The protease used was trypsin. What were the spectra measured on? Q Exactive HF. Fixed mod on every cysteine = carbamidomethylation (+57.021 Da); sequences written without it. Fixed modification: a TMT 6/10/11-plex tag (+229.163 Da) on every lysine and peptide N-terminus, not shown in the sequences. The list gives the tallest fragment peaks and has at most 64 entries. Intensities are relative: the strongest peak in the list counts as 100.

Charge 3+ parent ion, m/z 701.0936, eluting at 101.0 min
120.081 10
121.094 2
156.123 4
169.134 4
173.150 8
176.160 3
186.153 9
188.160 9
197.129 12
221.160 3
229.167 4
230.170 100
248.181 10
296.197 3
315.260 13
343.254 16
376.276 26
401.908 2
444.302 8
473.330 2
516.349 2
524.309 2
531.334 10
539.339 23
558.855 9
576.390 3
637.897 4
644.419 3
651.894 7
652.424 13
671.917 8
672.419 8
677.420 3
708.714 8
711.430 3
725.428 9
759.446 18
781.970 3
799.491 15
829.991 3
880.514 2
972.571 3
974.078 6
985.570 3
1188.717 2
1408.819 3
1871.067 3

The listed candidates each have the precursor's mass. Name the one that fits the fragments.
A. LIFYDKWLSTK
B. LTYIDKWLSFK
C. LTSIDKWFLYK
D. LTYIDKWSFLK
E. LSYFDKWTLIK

Pick C, LTSIDKWFLYK.

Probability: 99%
What each peak is:
376.28 y1
539.34 y2
652.42 y3
799.49 y4
985.57 y5
671.92 y6^2
343.25 b1
444.30 b2
531.33 b3
644.42 b4
759.45 b5
558.86 b6^2
651.89 b7^2
725.43 b8^2
781.97 b9^2
315.26 a1
120.08 Imm-F
230.17 intact tag
672.42 y6^2 13C